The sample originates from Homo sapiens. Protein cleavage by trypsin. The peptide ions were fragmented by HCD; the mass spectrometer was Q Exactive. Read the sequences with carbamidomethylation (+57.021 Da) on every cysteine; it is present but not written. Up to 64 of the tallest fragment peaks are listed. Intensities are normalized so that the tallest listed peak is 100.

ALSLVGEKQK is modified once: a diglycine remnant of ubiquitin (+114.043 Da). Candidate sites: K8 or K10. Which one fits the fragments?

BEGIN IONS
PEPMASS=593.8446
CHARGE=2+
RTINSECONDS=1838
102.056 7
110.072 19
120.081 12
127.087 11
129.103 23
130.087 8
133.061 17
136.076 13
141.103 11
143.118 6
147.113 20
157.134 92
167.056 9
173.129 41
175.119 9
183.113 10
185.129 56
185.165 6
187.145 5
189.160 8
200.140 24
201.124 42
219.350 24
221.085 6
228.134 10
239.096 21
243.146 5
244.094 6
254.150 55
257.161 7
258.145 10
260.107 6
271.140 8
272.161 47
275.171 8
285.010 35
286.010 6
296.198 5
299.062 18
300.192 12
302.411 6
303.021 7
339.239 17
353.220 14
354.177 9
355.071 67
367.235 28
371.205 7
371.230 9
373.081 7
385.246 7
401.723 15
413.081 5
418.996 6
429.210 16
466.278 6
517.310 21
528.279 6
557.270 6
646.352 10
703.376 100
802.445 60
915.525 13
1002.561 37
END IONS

The assignment to K8 agrees with y1 at 147.113 and y2 at 275.171, while the assignment to K10 does not. The modified residue is K8: ALSLVGEK[GG]QK.

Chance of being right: 99%
Ion assignments:
102.056 immonium E
129.103 y1-H2O
130.087 y1-NH3
147.113 y1
157.134 a2
173.129 int. LS-CO
183.113 int. LS-H2O
185.129 b2
201.124 int. LS
254.150 b3-H2O
257.161 y2-H2O
258.145 y2-NH3
272.161 b3
275.171 y2
300.192 int. SLV
367.235 b4-H2O
371.205 int. K[GG]Q
385.246 b4
401.723 y6^2
429.210 int. GEK[GG]
517.310 y3
528.279 int. VGEK[GG]
557.270 int. GEK[GG]Q
646.352 y4
703.376 y5
802.445 y6
915.525 y7
1002.561 y8